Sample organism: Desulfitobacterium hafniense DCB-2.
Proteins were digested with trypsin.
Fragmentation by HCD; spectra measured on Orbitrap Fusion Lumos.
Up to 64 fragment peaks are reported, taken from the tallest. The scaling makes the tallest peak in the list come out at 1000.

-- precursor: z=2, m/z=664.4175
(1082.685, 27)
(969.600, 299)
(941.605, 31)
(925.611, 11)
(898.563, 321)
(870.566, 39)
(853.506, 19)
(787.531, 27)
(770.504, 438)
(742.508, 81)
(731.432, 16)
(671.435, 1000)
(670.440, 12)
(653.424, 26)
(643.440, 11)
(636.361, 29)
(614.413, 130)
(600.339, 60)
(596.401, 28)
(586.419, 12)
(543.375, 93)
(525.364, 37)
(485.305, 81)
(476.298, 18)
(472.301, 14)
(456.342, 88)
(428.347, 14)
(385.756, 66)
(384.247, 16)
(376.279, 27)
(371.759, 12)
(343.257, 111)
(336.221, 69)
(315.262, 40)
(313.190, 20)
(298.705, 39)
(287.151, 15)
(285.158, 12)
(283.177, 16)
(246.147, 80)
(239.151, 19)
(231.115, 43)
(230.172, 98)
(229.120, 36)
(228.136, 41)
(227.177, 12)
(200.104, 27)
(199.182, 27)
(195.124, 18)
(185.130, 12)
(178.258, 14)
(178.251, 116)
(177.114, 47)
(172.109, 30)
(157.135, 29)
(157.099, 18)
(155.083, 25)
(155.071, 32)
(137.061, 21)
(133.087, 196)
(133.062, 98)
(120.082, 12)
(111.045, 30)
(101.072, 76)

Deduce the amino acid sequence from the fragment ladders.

Precursor record: m/z 664.4175 | charge 2+ | neutral mass 1326.820 Da.

Series: b; read from: N-terminus; start: a proton (1.007):
b1 343.257: +342.250 = L/I with the terminal +229.16
b2 456.342: +113.085 = L/I
b3 543.375: +87.033 = S
b4 614.413: +71.038 = A
b5 671.435: +57.022 = G
b6 770.504: +99.069 = V
b7 898.563: +128.059 = Q
b8 969.600: +71.037 = A
b9 1082.685: +113.085 = L/I
Last b ion to MH+ minus water: 227.13 = a gap consistent with A + R, or L/I + N, or Q + V

So far the sequence reads [+229.1629]-LLSAGVQAL<gap 227.13>, with masses in place of the unread parts. Read L as L or I.

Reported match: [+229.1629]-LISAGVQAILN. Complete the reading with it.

- LN: calculated 227.127, observed 227.13
Its calculated mass is 1326.807 Da, and the precursor gives 1326.820.

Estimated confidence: near certain
Identified fragments: 101.07 = immonium Q; 133.06 = y1; 157.10 = internal GV; 157.14 = internal AI-CO; 172.11 = internal QA-CO; 185.13 = internal AI; 199.18 = internal IL-CO; 200.10 = internal QA; 227.18 = internal IL; 228.14 = y2-H2O; 229.12 = y2-NH3; 230.17 = tag ion; 246.15 = y2; 285.16 = internal GVQ; 313.19 = internal QAI; 315.26 = a1; 343.26 = b1; 428.35 = a2; 456.34 = b2; 525.36 = b3-H2O; 543.38 = b3; 586.42 = a4; 596.40 = b4-H2O; 614.41 = b4; 643.44 = a5; 653.42 = b5-H2O; 671.44 = b5; 742.51 = a6; 770.50 = b6; 870.57 = a7; 898.56 = b7; 941.61 = a8; 969.60 = b8; 1082.69 = b9